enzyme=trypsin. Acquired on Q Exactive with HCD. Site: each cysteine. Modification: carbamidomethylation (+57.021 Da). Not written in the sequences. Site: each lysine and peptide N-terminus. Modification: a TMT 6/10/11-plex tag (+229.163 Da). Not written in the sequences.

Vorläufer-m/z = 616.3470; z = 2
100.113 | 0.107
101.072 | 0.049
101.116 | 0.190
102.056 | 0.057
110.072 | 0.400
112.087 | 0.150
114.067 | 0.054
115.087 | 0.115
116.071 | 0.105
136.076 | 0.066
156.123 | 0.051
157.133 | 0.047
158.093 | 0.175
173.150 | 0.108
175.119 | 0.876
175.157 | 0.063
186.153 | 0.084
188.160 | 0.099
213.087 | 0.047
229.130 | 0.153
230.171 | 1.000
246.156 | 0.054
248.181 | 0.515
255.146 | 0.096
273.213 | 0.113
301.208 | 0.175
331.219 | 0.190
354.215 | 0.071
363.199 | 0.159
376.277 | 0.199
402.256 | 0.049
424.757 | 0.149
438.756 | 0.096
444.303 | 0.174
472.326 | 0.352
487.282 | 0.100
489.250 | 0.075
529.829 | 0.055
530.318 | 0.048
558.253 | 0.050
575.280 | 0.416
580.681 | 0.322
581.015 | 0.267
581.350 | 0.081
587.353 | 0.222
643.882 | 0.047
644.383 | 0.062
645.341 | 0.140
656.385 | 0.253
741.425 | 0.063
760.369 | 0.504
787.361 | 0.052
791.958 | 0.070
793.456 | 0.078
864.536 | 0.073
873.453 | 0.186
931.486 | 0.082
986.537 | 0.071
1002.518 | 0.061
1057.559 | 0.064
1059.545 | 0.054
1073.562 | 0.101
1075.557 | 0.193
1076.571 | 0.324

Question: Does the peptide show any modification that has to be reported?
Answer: None to report.

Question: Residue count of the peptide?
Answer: The peptide has 9 residues.

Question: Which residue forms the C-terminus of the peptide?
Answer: That is arginine (R).

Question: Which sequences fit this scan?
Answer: ATQDDIIAR, firm, 99%

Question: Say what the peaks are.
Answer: 101.072 [immonium Q] | 112.087 [immonium R-17] | 158.093 [y1-17] | 175.119 [y1] | 229.130 [y2-17] | 230.171 [tag ion] | 246.156 [y2] | 273.213 [a1] | 301.208 [b1] | 402.256 [b2] | 472.326 [y4] | 530.318 [b3] | 587.353 [y5] | 645.341 [b4] | 760.369 [b5] | 873.453 [b6] | 931.486 [y8] | 986.537 [b7]

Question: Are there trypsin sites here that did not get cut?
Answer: No missed cleavages.

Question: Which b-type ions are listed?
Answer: b1, b2, b3, b4, b5, b6 and b7.